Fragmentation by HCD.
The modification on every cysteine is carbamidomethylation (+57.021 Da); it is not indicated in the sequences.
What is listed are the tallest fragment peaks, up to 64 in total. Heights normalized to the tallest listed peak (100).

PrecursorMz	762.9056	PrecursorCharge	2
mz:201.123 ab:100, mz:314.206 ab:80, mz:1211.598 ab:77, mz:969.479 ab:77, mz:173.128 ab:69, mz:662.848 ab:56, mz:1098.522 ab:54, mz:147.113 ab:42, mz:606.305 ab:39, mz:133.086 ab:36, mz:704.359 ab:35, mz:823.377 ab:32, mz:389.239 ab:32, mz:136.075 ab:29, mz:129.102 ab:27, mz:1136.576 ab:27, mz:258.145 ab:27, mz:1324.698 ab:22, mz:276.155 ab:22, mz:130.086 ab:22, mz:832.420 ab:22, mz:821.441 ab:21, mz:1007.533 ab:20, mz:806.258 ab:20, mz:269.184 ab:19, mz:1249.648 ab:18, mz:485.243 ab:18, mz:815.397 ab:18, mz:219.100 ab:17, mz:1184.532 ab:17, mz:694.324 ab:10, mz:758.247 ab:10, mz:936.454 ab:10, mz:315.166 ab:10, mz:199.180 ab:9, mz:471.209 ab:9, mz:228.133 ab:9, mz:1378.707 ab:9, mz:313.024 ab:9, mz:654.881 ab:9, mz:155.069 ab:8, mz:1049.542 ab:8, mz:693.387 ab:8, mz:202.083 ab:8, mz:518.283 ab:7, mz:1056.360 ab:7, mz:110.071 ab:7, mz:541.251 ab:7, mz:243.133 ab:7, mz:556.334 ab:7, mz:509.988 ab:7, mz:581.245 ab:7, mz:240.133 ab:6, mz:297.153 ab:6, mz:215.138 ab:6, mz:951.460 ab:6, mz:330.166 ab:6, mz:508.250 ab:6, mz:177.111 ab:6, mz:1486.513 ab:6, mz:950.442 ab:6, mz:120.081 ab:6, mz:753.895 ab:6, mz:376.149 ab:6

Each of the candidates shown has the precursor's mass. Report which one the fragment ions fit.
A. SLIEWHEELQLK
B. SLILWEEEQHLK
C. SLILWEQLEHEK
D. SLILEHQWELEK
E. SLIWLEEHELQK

D, sequence SLILEHQWELEK. Matched b and y ions: 8 for A, 9 for B, 11 for C, 22 for D and 8 for E.

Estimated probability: 0.99
Assigned peaks: 201.123 b2, 314.206 b3, 1211.598 y9, 969.479 y7, 173.128 a2, 662.848 y10++, 1098.522 y8, 147.113 y1, 606.305 y9++, 704.359 y5, 389.239 y3, 129.102 y1-H2O, 1136.576 b9, 258.145 y2-H2O, 1324.698 y10, 276.155 y2, 130.086 y1-NH3, 832.420 y6, 821.441 b7, 1007.533 b8, 1249.648 b10, 485.243 y7++, 815.397 y6-NH3, 1378.707 b11, 693.387 b6, 518.283 y4, 110.071 H immonium, 541.251 y8-NH3++, 243.133 int. LE, 556.334 b5, 581.245 int. EHQW, 215.138 int. LE-CO, 951.460 y7-H2O, 508.250 int. LEHQ, 753.895 prec-H2O++